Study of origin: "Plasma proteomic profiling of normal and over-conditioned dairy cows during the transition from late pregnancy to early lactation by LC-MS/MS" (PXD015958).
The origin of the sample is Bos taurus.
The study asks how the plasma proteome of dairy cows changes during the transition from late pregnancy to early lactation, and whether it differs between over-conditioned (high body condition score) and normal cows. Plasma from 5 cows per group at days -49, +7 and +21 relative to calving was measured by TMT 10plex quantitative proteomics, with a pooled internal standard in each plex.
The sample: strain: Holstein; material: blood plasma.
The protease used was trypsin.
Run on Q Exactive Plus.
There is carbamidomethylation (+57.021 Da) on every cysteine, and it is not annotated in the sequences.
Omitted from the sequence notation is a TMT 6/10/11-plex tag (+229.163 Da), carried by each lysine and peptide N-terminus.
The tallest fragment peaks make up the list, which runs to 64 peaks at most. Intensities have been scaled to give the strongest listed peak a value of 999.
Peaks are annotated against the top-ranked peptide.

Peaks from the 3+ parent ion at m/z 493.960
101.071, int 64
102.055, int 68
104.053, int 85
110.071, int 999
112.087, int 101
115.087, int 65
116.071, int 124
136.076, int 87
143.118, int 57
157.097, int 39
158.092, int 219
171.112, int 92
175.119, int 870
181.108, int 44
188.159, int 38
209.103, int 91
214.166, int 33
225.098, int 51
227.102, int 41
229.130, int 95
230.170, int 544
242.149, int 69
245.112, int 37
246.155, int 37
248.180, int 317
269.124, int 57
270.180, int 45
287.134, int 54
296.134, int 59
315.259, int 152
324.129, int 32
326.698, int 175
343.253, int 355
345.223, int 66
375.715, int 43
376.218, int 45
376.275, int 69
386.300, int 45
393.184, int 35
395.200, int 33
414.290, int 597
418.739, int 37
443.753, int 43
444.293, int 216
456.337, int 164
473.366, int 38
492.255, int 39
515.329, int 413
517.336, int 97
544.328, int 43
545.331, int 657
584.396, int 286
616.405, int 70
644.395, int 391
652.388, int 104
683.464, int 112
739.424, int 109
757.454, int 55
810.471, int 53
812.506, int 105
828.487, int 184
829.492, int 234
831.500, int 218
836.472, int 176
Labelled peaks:
104.053,immonium M
110.071,immonium H
112.087,immonium R-NH3
143.118,internal-AV-CO
158.092,y1-NH3
171.112,internal-AV
175.119,y1
181.108,internal-HA-CO
209.103,internal-HA
225.098,internal-SH
229.130,y2-NH3
230.170,cleaved tag
246.155,y2
270.180,internal-AVV
296.134,internal-SHA
315.259,a1
326.698,y6++
343.253,b1
345.223,y3
395.200,internal-SHAV
414.290,b2
418.739,y8++
444.293,y4
492.255,internal-PSHAV
515.329,y5
517.336,a3
545.331,b3
616.405,a4
644.395,b4
652.388,y6
739.424,y7
810.471,b6-H2O
828.487,b6
836.472,y8
Candidate sequences:
  LAMVPSHAVVAR, probability 99%
Share of listed intensity explained: 73% | Protein: Serotransferrin (TF, Q29443) | Organism: Bos taurus | Specificity: one end was not made by the enzyme | Residues whose order the peaks leave open: none